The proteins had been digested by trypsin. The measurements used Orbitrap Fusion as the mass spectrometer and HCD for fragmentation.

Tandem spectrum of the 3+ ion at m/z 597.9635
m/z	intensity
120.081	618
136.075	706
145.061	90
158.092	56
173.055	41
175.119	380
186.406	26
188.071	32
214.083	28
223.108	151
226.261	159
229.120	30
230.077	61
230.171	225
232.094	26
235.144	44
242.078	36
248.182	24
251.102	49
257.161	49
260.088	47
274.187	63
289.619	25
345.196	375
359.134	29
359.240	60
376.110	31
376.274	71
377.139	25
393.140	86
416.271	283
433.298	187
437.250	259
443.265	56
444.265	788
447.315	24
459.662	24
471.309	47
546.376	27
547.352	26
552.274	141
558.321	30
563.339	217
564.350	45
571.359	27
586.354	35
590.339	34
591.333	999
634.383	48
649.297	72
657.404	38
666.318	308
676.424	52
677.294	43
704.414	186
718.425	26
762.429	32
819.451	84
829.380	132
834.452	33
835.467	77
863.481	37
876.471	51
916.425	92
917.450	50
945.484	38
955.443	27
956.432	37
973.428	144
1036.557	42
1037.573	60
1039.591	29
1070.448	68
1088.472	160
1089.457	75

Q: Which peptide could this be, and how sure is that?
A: (tmt)-DVFLN(deam)GSYNDYVR
Probability correct: 99%

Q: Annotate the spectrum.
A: 120.08 imm(F); 136.08 imm(Y); 145.06 int(GS); 158.09 y1-NH3+; 173.06 int(N(deam)G); 175.12 y1+; 223.11 int(SY-CO); 230.08 int(ND); 230.17 cleaved tag; 242.08 int(N(deam)GS-H2O); 251.10 int(SY); 257.16 y2-NH3+; 260.09 int(N(deam)GS); 274.19 y2+; 345.20 b1+; 393.14 int(YND); 416.27 a2+; 437.25 y3+; 444.27 b2+; 552.27 y4+; 563.34 a3+; 591.33 b3+; 649.30 y5-NH3+; 666.32 y5+; 676.42 a4+; 704.41 b4+; 819.45 b5+; 829.38 y6+; 876.47 b6+; 916.43 y7+; 945.48 b7-H2O+; 955.44 y8-H2O+; 973.43 y8+; 1070.45 y9-H2O+; 1088.47 y9+